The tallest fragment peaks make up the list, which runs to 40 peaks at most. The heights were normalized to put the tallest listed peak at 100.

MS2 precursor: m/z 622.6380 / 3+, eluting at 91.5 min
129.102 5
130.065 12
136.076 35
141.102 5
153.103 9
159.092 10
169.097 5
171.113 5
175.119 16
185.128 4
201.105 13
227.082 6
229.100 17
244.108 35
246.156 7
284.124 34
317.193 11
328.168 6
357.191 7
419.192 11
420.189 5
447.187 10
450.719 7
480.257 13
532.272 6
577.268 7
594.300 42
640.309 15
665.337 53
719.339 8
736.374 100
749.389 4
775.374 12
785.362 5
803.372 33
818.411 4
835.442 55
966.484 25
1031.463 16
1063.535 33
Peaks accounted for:
mz,ion
175.119,y1+ +R
246.156,y2+ +A
317.193,y3+ +A
480.257,y4+ +Y
594.300,y5+ +N
665.337,y6+ +A
736.374,y7+ +A
835.442,y8+ +V
966.484,y9+ +M
1063.535,y10+ +P
532.272,y10++
244.108,b2+ +WG
357.191,b3+ +L
640.309,b6+ +PAD
803.372,b7+ +Y
1031.463,b9+ +PM
577.268,y5-NH3+
818.411,y8-NH3+
785.362,b7-H2O+
775.374,a7+
141.102,internal-PA-CO
169.097,internal-PA
171.113,internal-GL
201.105,internal-PM-CO
229.100,internal-PM
284.124,internal-PAD
328.168,internal-PMV
420.189,internal-AANY
447.187,internal-PADY
136.076,imm Y
159.092,imm W
First choice: WGLPADYPMVAANYAAR (prob. 99%)
Elemental formula: C86H124N22O23S
Matched intensity: 91%
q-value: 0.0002
Observed mass: 1864.892 Da

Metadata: In terms of species, the sample is from Methylocystis hydrogenophila. Conditions of this sample: strain: SC2; material: cells. Digestion of the proteins employed trypsin. Run on Q Exactive.